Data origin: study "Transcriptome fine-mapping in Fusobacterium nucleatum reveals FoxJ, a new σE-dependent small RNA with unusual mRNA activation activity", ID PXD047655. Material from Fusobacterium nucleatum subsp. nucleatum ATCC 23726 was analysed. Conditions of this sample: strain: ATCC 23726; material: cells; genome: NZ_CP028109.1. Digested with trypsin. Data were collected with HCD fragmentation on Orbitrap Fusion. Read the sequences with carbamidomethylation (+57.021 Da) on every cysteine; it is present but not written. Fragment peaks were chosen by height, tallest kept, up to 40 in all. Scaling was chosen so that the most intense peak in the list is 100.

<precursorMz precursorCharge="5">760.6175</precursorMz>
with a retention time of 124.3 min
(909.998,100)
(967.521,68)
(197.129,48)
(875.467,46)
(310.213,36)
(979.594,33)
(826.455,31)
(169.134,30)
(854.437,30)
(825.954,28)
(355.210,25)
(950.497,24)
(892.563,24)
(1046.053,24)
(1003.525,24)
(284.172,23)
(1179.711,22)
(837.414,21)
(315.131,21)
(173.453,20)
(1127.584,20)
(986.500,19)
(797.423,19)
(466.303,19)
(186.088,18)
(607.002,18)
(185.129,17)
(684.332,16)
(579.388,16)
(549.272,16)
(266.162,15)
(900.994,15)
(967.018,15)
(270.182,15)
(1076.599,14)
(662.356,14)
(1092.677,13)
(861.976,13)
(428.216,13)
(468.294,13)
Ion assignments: [(169.134, "internal-PV-CO"), (185.129, "internal-IA"), (186.088, "b2"), (197.129, "internal-PV"), (266.162, "y2-H2O"), (270.182, "internal-IVG"), (284.172, "y2"), (310.213, "internal-IPV"), (315.131, "b3"), (355.210, "y3"), (428.216, "b4"), (466.303, "internal-PVIVG"), (468.294, "y4"), (579.388, "internal-PVIVGI"), (607.002, "y18+++"), (684.332, "b6"), (797.423, "b7"), (825.954, "y16++"), (826.455, "y16++ iso1"), (837.414, "b8-NH3"), (854.437, "b8"), (892.563, "y8"), (900.994, "y18-H2O++"), (909.998, "y18++"), (950.497, "b9-NH3"), (967.018, "y19++"), (967.521, "b9"), (979.594, "y9"), (1046.053, "y21++"), (1092.677, "y10"), (1127.584, "y22++"), (1179.711, "y11")]
Best candidate: NAELQQLGIPVIVGIYGTNPAGGGYHSISPTILIAHK (99%)
Chemical formula: C173H276N46O50; Explained intensity: 83%; Bonds covered: 19 of 36; Taxon: Fusobacterium nucleatum; Neutral mass: 3798.051 Da